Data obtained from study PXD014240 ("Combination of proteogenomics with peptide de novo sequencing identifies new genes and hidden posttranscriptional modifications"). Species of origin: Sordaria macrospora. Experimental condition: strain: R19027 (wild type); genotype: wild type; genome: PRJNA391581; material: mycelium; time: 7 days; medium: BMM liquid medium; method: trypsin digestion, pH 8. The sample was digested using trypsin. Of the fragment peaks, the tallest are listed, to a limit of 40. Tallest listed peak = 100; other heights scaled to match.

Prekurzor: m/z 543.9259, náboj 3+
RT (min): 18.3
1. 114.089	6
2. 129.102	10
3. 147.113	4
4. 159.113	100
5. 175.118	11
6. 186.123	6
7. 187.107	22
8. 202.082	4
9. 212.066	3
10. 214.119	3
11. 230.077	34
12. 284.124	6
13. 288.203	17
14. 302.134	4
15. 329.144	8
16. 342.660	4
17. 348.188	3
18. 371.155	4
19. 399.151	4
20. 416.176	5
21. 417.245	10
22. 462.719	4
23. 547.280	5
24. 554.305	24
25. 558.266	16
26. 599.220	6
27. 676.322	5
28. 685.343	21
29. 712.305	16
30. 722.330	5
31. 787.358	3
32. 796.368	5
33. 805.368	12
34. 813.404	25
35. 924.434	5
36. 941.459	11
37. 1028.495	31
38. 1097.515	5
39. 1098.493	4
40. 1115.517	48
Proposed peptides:
1. AQHDM[Oxidation]LLEEAQNSK: 0.90
Molecular formula: C66H108N20O26S
Intensity explained: 12%
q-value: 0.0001
From protein: Myosin class II heavy chain (SMACR_05260, A0A8S8ZPH4)
Protein positions: 1592-1605
Taxon: Sordaria macrospora
Fragment assignments: 147.113 -> y1, 348.188 -> y3, 547.280 -> y5, 676.322 -> y6, 805.368 -> y7, 599.220 -> b5, 712.305 -> b6, 129.102 -> y1-H2O, 787.358 -> y7-H2O